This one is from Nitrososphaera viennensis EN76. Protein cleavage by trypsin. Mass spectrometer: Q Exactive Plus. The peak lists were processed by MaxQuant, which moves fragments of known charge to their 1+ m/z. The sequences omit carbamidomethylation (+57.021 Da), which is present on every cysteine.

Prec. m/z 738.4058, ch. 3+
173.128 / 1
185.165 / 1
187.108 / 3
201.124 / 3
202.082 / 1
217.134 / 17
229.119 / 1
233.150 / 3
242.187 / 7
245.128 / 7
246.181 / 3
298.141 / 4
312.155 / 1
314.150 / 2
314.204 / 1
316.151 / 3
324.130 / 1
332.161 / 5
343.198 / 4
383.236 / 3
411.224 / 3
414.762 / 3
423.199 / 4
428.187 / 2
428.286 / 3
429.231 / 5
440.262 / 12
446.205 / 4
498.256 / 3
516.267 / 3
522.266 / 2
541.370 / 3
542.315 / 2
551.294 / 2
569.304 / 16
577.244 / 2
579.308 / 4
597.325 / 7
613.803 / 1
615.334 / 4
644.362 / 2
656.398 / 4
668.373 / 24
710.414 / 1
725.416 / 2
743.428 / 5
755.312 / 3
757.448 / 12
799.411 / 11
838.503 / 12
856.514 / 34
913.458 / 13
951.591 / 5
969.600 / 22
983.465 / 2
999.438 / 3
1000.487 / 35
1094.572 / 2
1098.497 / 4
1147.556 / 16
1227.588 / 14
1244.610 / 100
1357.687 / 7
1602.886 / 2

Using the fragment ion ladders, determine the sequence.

From precursor m/z 738.4058 and charge 3+, the neutral mass comes to 2212.196 Da.

y-ion series, C-terminus onward, starting at 19.018 (water plus a proton):
y2 246.181: +227.163 = a gap consistent with K + V
y3 383.236: +137.055 = H
y4 440.262: +57.026 = G
y5 569.304: +129.042 = E
y6 668.373: +99.069 = V
y7 799.411: +131.038 = M
y8 913.458: +114.047 = N
y9 1000.487: +87.029 = S
y10 1147.556: +147.069 = F
y11 1244.610: +97.054 = P
y12 1357.687: +113.077 = L/I
From the final y ion to the whole peptide (MH+): 855.52 = a gap, not read here

The b ladder begins at 1.007 (a proton) and is read from the N-terminus:
b2 242.187: +241.180 = a gap consistent with K + L/I
b ion 428.286: +186.099 = a gap consistent with W, or S + V
b ion 541.370: +113.084 = L/I
b ion 656.398: +115.028 = D
b ion 757.448: +101.050 = T
b ion 856.514: +99.066 = V
b ion 969.600: +113.086 = L/I

Sequence with mass gaps: [gap 241.180][gap 186.099]LDTVLPFSNMVEGH[gap 227.163]. Read L as L or I.

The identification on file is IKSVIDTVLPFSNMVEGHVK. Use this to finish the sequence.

IK accounts for the 241.180 gap (calc. 241.179).
SV accounts for the 186.099 gap (calc. 186.100).
VK accounts for the 227.163 gap (calc. 227.163).
The peptide's calculated mass is 2212.193 Da.

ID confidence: 99%
What each peak is:
ion	m/z
y11	1244.610
y9	1000.487
b8	856.514
y6	668.373
b9	969.600
PF-CO internal	217.134
y5	569.304
y10	1147.556
y11-NH3	1227.588
y8	913.458
b8-H2O	838.503
b7	757.448
y4	440.262
y7	799.411
PF internal	245.128
y12	1357.687
b2	242.187
b9-H2O	951.591
PFS internal	332.161
b6	656.398
VEGH internal	423.199
DTV-H2O internal	298.141
PFSN internal	446.205
TV internal	201.124
y2	246.181
b4	428.286
b5	541.370
DTV internal	316.151
SV internal	187.108
y3	383.236
PFSNM internal	577.244
y9-NH3	983.465
y5-H2O	551.294
PFS-H2O internal	314.150
TV-CO internal	173.128
y11-H2O²⁺	613.803
EGH internal	324.130
ID internal	229.119
SN internal	202.082